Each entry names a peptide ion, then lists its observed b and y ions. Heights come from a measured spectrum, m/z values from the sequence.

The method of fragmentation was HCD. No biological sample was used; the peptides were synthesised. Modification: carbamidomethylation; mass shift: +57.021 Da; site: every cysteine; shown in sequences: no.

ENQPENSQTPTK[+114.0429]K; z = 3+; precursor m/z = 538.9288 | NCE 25
244.093	70 <b2>
294.179	260 <y4^2+>
344.703	90 <y5^2+>
372.151	150 <b3>
389.251	20 <y2>
452.248	30 <y7^2+>
490.298	30 <y3>
509.270	20 <y8^2+>
587.351	690 <y4>
598.247	30 <b5>
622.318	1000 <y10^2+>
686.347	60 <y11^2+>
688.399	260 <y5>
712.290	60 <b6>
927.380	60 <b8>

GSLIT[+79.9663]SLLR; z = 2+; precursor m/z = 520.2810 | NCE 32
145.061	210 <b2>
175.119	610 <y1>
258.145	640 <b3>
288.203	500 <y2>
391.712	220 <y6^2+>
401.287	470 <y3>
448.254	200 <y7^2+>
488.319	1000 <y4>
669.333	560 <y5>
782.417	360 <y6>
895.501	200 <y7>

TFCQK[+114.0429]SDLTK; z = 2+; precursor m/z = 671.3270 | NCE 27
147.113	150 <y1>
248.160	180 <y2>
249.123	250 <b2>
361.245	110 <y3>
409.154	80 <b3>
476.271	80 <y4>
537.213	60 <b4>
547.269	1000 <y8^2+>
563.304	380 <y5>
620.803	280 <y9^2+>
779.350	100 <b5>
805.441	340 <y6>
866.383	20 <b6>
933.500	330 <y7>
981.409	50 <b7>
1093.531	970 <y8>
1195.541	80 <b9>

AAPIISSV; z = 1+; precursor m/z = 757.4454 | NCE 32
143.081	20 <b2>
205.118	200 <y2>
240.134	830 <b3>
292.150	90 <y3>
353.218	1000 <b4>
405.234	140 <y4>
466.302	350 <b5>
553.334	100 <b6>
615.371	560 <y6>
686.408	20 <y7>

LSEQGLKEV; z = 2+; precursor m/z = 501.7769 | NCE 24
118.086	353 <y1>
201.123	824 <b2>
247.129	235 <y2>
330.166	118 <b3>
375.224	559 <y3>
401.719	618 <y7^2+>
443.237	706 <b8^2+>
445.235	147 <y8^2+>
458.225	235 <b4>
488.308	118 <y4>
515.246	147 <b5>
545.329	735 <y5>
628.330	294 <b6>
673.388	382 <y6>
756.425	235 <b7>
802.430	1000 <y7>
885.468	529 <b8>
889.463	912 <y8>

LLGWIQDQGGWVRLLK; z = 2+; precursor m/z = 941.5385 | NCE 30
147.113	133 <y1>
227.175	133 <b2>
284.197	267 <b3>
470.276	400 <b4>
529.382	133 <y4>
583.360	133 <b5>
706.904	133 <y12^2+>
755.402	200 <b13^2+>
799.944	133 <y13^2+>
811.944	133 <b14^2+>
826.446	133 <b7>
828.454	1000 <y14^2+>
884.996	467 <y15^2+>
928.573	533 <y8>
1056.631	667 <y9>
1171.658	467 <y10>
1299.717	667 <y11>
1412.801	333 <y12>
1509.796	133 <b13>

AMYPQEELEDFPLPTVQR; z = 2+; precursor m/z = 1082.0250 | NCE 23
175.119	50 <y1>
203.085	10 <b2>
303.178	80 <y2>
402.246	70 <y3>
600.346	380 <y5>
720.302	30 <b6>
810.483	380 <y7>
849.345	80 <b7>
899.455	1000 <y15^2+>
957.552	140 <y8>
962.429	70 <b8>
980.986	410 <y16^2+>
1091.471	70 <b9>
1201.621	100 <y10>
1206.498	80 <b10>
1314.705	60 <y11>
1353.567	130 <b11>
1443.748	60 <y12>
1563.704	90 <b13>